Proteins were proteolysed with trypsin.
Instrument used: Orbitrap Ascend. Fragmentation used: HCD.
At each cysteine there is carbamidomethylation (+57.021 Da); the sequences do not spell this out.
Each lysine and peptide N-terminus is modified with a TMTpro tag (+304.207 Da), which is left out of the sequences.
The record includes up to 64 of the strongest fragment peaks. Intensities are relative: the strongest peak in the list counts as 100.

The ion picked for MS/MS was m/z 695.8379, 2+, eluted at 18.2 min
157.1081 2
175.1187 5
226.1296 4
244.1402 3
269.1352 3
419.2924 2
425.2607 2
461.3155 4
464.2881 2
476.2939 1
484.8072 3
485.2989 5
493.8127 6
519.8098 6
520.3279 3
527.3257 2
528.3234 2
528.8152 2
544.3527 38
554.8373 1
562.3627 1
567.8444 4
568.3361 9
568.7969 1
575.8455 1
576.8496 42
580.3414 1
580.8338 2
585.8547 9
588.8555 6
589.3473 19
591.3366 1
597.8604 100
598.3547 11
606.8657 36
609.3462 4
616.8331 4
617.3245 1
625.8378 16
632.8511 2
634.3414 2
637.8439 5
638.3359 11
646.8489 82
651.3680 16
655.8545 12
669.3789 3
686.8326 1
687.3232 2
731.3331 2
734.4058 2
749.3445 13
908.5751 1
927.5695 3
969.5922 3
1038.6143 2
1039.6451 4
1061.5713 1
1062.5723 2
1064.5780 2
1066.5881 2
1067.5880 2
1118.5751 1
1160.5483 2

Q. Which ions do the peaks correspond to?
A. 175.1187 is y1+; 749.3445 is y6+; 461.3155 is b1+; 157.1081 is y1-H2O+; 244.1402 is y2-H3PO4+; 651.3680 is y6-H3PO4+; 731.3331 is y6-H2O+; 544.3527 is b2-H3PO4+; 476.2939 is b6-H3PO4++; 1118.5751 is b7-H3PO4+; 646.8489 is prec-H3PO4++; 686.8326 is prec-H2O++; 687.3232 is prec-NH3++

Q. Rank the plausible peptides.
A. RT(+79.97)PPGRS(+79.97)R (confidence 98%)

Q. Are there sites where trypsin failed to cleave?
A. Cleavage was missed after R1 and R6, for a total of 2.

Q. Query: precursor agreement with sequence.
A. The m/z should be 695.8375 in theory, so the error is +0.6 ppm.

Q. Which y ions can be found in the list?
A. y1 and y6.

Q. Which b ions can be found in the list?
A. b1.